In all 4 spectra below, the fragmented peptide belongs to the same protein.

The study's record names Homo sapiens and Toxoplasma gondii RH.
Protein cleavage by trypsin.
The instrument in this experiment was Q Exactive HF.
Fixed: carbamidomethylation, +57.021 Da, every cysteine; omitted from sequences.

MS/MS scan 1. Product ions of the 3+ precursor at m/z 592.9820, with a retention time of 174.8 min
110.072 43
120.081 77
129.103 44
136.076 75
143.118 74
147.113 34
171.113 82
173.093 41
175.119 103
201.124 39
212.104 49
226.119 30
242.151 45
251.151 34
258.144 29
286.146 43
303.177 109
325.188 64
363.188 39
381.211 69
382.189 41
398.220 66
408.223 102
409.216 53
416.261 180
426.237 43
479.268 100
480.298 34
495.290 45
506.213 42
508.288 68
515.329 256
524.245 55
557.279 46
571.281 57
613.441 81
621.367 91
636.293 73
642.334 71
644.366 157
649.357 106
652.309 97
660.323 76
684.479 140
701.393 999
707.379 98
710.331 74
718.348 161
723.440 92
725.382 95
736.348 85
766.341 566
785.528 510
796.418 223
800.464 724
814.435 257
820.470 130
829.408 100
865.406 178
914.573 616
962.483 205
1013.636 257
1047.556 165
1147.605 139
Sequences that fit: {"AVAPNLTYM(+15.99)VGEVIGAR": "99%"}
Identified fragments: {"imm. Y": 136.076, "a2": 143.118, "b2": 171.113, "y1": 175.119, "b3": 242.151, "y3": 303.177, "int. PNL": 325.188, "y4": 416.261, "int. PNLT": 426.237, "y5": 515.329, "y7": 701.393, "y8": 800.464, "y11-CH4SO": 1147.605}
Further peaks fit a co-eluting peptide: TAVETAVLLLR, 2+, precursor 593.37. Ions: b2 173.093, y5 613.441, y6 684.479, y7 785.528, y8 914.573, y9 1013.636

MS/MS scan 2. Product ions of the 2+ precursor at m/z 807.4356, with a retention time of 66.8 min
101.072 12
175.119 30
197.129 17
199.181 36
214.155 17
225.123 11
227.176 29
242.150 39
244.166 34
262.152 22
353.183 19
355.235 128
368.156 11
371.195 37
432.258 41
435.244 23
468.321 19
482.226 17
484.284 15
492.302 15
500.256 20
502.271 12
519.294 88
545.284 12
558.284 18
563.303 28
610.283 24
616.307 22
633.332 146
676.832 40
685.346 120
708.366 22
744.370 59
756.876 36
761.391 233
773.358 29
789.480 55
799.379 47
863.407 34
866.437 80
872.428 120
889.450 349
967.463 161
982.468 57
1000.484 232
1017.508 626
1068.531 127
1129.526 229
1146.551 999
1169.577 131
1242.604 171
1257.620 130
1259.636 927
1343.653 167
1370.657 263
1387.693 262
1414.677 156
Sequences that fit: {"LLQLEQQQNSGLSR": "99%"}
Identified fragments: {"imm. Q": 101.072, "y1": 175.119, "a2": 199.181, "int. LQ-CO": 214.155, "b2": 227.176, "int. LQ": 242.150, "y2": 262.152, "int. QLE-H2O": 353.183, "b3": 355.235, "int. QLE": 371.195, "y4": 432.258, "b4": 468.321, "y9-H2O 2+": 500.256, "y5": 519.294, "y6-NH3": 616.307, "y6": 633.332, "y12-H2O 2+": 685.346, "y7-NH3": 744.370, "y7": 761.391, "y8-NH3": 872.428, "y8": 889.450, "y9-NH3": 1000.484, "y9": 1017.508, "y10-NH3": 1129.526, "y10": 1146.551, "y11-NH3": 1242.604, "y11": 1259.636, "y12-NH3": 1370.657, "y12": 1387.693}
Further peaks fit a co-eluting peptide: VPASSTTTSASEGIFR, 2+, precursor 805.91. Ions: b2 197.129, y6 708.366, y8 866.437, y10 1068.531, y11 1169.577, y13 1343.653, y14 1414.677

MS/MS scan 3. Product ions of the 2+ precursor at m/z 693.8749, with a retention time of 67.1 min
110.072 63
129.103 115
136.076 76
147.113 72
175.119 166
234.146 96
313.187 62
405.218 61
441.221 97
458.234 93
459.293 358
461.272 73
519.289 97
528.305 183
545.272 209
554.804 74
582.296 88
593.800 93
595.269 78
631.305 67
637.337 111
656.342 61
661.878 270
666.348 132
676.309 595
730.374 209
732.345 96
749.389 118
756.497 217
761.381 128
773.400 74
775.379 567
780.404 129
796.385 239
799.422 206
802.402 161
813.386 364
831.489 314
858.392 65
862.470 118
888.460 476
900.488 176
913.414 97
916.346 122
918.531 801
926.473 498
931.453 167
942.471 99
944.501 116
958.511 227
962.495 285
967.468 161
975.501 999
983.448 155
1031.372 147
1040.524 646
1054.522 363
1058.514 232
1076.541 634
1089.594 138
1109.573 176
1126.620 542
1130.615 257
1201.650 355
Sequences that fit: {"LM(+15.99)AHSGSLLNLSK": "99%"}
Identified fragments: {"imm. H": 110.072, "y1-H2O": 129.103, "y1": 147.113, "y2": 234.146, "y4": 461.272, "y10-H2O 2+": 519.289, "y10 2+": 528.305, "y11-H2O 2+": 554.804, "b6-H2O": 595.269, "y12 2+": 637.337, "parent-CH4SO 2+": 661.878, "b8": 813.386, "y8": 831.489, "y9": 918.531, "b9": 926.473, "b10": 1040.524, "y11-NH3": 1109.573, "y11": 1126.620}

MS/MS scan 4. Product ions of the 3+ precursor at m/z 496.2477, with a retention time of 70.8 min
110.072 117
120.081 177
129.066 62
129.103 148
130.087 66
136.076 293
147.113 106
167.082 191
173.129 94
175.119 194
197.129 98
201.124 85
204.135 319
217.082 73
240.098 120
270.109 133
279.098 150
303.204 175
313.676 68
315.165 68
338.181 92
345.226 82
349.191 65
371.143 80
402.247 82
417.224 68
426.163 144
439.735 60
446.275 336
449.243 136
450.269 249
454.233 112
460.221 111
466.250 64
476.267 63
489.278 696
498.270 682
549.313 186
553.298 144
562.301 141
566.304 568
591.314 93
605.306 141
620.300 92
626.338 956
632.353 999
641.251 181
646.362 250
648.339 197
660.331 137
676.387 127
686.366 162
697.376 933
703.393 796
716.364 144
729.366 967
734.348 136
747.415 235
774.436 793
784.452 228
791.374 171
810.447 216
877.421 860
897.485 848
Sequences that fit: {"QQMAMSLAHSLNR": "99%"}
Identified fragments: {"imm. H": 110.072, "y1": 175.119, "b2-NH3": 240.098, "y5 2+": 313.676, "int. SLN": 315.165, "int. HSL": 338.181, "y6 2+": 349.191, "b3-NH3": 371.143, "y3": 402.247, "y4": 489.278, "y5": 626.338, "y6": 697.376, "y8": 897.485}
Further peaks fit a co-eluting peptide: DTAAWTLGR, 2+, precursor 495.76. Ions: b2 217.082, y3 345.226, y4 446.275, y5 632.353, y6 703.393

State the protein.
Nucleolar protein NOP5, putative (BN1205_043760, B9QF67, Toxoplasma gondii).

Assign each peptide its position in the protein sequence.
QQMAMSLAHSLNR (140-152), AVAPNLTYMVGEVIGAR (285-301), LMAHSGSLLNLSK (302-314), LLQLEQQQNSGLSR (420-433).

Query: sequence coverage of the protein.
57 of the 490 residues, or 12%.